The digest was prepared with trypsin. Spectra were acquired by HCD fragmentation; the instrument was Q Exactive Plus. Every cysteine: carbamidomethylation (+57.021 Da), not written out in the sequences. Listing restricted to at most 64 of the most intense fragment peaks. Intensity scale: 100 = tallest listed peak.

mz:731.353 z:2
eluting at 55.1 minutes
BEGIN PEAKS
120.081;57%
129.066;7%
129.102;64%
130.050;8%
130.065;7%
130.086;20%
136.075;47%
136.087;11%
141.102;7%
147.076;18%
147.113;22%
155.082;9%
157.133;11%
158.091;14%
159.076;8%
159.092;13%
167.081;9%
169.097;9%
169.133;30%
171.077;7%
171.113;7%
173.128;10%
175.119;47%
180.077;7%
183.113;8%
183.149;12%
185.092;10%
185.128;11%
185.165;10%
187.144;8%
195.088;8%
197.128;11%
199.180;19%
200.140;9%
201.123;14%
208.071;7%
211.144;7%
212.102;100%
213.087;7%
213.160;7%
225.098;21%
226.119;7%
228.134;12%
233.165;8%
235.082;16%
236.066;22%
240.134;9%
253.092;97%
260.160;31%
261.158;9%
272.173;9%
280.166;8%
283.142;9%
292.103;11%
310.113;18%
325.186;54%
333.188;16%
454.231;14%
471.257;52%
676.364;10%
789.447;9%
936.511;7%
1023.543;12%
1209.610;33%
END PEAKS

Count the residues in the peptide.
It contains 13 residues.

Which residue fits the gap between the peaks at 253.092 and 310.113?
Observed 57.021, residue mass 57.021, matched to glycine (G).

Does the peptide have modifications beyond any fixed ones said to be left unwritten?
None.

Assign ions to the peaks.
120.081 (immonium F), 158.091 (y1-NH3), 175.119 (y1), 225.098 (a2), 235.082 (b2-H2O), 253.092 (b2), 292.103 (b3-H2O), 310.113 (b3), 333.188 (y3), 676.364 (y6), 789.447 (y7), 936.511 (y8), 1023.543 (y9), 1209.610 (y11)

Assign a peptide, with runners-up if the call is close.
DHGESFLTLETGR (confidence 99%)

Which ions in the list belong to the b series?
b2 and b3.

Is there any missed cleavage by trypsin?
No site was missed.

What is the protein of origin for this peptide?
Glutamate/aspartate periplasmic-binding protein (gltI_2, A0A080LTJ0, Candidatus Accumulibacter), residues 185 to 197.

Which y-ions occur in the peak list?
y1, y3, y6, y7, y8, y9 and y11.